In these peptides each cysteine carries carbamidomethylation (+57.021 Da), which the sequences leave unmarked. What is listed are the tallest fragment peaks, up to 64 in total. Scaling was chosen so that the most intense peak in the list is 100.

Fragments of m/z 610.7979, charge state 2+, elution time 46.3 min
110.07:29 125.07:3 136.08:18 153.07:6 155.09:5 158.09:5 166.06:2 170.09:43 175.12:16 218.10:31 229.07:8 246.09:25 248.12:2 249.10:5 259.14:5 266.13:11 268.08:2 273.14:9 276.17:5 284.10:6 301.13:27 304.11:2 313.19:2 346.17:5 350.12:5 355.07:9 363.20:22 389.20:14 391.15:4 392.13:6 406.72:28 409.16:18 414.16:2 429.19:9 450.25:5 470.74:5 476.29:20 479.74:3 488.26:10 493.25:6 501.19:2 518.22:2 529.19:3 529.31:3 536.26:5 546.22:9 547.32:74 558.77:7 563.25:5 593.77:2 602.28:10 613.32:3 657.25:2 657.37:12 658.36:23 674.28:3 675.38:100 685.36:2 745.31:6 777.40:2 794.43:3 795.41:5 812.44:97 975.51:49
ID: NMYHQALSTR, probability 99%
Mass error: +3.6 ppm; Cleavages seen: 8 of 9; Neutral mass: 1219.581 Da; Order taken from the database: N1-M2
Matched peaks: 175.12 = y1 | 276.17 = y2 | 363.20 = y3 | 476.29 = y4 | 547.32 = y5 | 675.38 = y6 | 812.44 = y7 | 406.72 = y7^2 | 975.51 = y8 | 488.26 = y8^2 | 246.09 = b2 | 409.16 = b3 | 546.22 = b4 | 674.28 = b5 | 745.31 = b6 | 158.09 = y1-17 | 259.14 = y2-17 | 346.17 = y3-17 | 529.31 = y5-18 | 657.37 = y6-18 | 658.36 = y6-17 | 794.43 = y7-18 | 795.41 = y7-17 | 479.74 = y8-17^2 | 229.07 = b2-17 | 391.15 = b3-18 | 392.13 = b3-17 | 529.19 = b4-17 | 657.25 = b5-17 | 218.10 = a2 | 518.22 = a4 | 602.28 = precursor-17^2 | 266.13 = internal-HQ | 273.14 = internal-YH-28 | 301.13 = internal-YH | 313.19 = internal-QAL | 429.19 = internal-YHQ | 450.25 = internal-HQAL | 110.07 = immonium H | 136.08 = immonium Y

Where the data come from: Species of origin: Homo sapiens. Acquired with HCD fragmentation.